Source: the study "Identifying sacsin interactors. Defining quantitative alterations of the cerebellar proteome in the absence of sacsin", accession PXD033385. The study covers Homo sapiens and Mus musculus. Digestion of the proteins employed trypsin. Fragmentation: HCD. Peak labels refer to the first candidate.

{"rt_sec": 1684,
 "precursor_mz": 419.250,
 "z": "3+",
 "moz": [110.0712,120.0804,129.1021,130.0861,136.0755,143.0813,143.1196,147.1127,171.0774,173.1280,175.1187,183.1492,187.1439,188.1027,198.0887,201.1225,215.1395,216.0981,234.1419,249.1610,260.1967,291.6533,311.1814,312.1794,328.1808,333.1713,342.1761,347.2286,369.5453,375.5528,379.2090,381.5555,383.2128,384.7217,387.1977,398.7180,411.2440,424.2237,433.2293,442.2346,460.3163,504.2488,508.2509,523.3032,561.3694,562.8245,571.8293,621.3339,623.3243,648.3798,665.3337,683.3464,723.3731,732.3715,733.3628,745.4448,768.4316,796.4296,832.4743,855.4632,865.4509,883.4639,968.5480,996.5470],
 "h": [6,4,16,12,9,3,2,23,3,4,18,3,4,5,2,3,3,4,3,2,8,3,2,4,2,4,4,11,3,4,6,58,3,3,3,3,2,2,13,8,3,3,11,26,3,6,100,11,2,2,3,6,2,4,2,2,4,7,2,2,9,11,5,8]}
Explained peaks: {"147.11": "y1 +K", "260.20": "y2 +L", "347.23": "y3 +S", "460.32": "y4 +I", "745.44": "y7 +PST", "832.47": "y8 +S", "523.30": "y10(2+) +GR", "571.83": "y11(2+) +P", "381.56": "y11(3+)", "796.43": "b8", "398.72": "b8(2+)", "996.55": "b10 +IS", "129.10": "y1-H2O", "130.09": "y1-NH3", "562.82": "y11-H2O(2+)", "183.15": "a2", "768.43": "a8", "968.55": "a10", "173.13": "int IS-CO", "187.14": "int TI-CO", "201.12": "int IS", "215.14": "int TI", "311.18": "int PGR"}
Potential peptides:
#1 LPGRSPSTISLK (prob. 0.99)
Modified residues: none
Chemical formula: C55H98N16O17
Theoretical neutral mass: 1254.7296 Da
Cleavages seen: 8 of 11
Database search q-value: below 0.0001
Measured neutral mass: 1254.728 Da
Order taken from the database: G3-R4, P6-T8